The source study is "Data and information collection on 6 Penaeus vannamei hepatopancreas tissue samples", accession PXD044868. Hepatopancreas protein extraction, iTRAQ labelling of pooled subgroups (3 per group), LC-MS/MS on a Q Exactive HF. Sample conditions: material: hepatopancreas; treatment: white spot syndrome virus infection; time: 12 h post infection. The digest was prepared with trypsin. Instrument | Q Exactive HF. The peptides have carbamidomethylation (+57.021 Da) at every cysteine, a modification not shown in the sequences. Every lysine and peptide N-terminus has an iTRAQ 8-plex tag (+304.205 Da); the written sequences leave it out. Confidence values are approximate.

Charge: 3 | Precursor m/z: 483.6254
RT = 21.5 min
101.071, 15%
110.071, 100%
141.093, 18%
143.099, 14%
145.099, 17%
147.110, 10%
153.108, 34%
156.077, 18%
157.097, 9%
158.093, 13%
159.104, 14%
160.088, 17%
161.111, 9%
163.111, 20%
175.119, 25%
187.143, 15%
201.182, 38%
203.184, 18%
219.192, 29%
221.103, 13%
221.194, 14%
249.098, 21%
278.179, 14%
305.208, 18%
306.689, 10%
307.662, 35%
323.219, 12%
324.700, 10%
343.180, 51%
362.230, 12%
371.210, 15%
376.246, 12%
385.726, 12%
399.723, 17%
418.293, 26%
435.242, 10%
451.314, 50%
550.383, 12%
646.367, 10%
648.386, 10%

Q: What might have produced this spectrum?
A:
- LHGEASVK (confidence 99%)

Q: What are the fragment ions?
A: imm(H) (110.071); b(2)(2+) (278.179); intact tag (305.208); b(3)(2+) (306.689); b(4)(2+) (371.210); b(1) (418.293); y(1) (451.314); y(2) (550.383)